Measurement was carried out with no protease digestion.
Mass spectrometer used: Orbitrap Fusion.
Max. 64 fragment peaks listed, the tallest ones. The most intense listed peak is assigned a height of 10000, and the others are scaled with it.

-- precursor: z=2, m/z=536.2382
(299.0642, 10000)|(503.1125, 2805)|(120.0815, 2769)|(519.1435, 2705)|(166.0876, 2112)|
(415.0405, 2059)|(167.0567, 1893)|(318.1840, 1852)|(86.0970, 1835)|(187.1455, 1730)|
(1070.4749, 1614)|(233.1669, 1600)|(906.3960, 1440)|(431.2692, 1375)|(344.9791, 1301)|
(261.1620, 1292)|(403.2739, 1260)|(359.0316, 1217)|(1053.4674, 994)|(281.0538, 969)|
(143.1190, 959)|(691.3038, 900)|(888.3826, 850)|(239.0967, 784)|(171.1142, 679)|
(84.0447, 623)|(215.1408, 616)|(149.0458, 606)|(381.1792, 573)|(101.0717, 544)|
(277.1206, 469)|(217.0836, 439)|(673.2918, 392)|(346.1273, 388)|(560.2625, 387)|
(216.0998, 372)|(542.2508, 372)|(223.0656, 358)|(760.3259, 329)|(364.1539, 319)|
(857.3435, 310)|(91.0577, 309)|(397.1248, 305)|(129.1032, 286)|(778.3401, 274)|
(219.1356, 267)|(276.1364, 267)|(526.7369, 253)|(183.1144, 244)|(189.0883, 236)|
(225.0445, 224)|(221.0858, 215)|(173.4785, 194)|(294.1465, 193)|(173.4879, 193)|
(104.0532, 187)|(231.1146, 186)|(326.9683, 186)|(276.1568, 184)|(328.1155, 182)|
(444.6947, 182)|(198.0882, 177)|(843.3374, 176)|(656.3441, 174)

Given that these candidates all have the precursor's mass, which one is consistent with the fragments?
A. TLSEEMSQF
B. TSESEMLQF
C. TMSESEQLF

A, which is TLSEEMSQF. Match counts for b and y ions: 9 for A, 5 for B and 2 for C.

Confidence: 0.99
Explained peaks:
166.0876 → y1 +F
294.1465 → y2 +Q
381.1792 → y3 +S
857.3435 → y7
215.1408 → b2 +TL
560.2625 → b5 +SEE
691.3038 → b6 +M
778.3401 → b7 +S
906.3960 → b8 +Q
276.1364 → y2-H2O
277.1206 → y2-NH3
364.1539 → y3-NH3
542.2508 → b5-H2O
673.2918 → b6-H2O
760.3259 → b7-H2O
888.3826 → b8-H2O
187.1455 → a2
328.1155 → int SEE-H2O
346.1273 → int SEE
84.0447 → E-H2O immonium
86.0970 → L/I immonium
101.0717 → Q immonium
104.0532 → M immonium
120.0815 → F immonium